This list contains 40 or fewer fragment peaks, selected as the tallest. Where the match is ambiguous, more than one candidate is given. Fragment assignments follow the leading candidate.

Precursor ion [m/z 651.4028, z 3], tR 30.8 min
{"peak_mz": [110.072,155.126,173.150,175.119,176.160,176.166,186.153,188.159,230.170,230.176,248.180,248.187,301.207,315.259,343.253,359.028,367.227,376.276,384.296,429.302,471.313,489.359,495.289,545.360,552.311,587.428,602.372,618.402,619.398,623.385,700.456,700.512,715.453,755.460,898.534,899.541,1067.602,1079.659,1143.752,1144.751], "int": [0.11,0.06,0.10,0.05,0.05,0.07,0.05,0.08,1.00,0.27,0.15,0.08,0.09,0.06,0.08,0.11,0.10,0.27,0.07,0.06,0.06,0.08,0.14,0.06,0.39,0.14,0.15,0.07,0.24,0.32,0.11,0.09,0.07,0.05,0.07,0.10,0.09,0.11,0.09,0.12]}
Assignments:
230.170  tag ion
376.276  y1
110.072  imm. H
1067.602  y7
343.253  b1
489.359  y2
618.402  y3
315.259  a1
471.313  b2
755.460  y4
Sequence: [TMT6plex]-LQGK[TMT6plex]PQSHELK[TMT6plex] [confident]
Modifications: a TMT 6/10/11-plex tag on the N-terminus, a TMT 6/10/11-plex tag on K4 and a TMT 6/10/11-plex tag on K11
Formula: C79[13C]12H153N20[15N]3O23
Error: +2.2 ppm
Intensity explained: 34%
Cleavages seen: 7 of 10
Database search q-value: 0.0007
Measured neutral mass: 1951.187 Da

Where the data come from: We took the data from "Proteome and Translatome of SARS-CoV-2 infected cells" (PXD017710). The biological material was derived from Homo sapiens. Experimental condition: run type: fraction series; material: cells; fraction: 6. Proteins were subjected to digestion with trypsin. Which instrument and fragmentation? Q Exactive HF and HCD.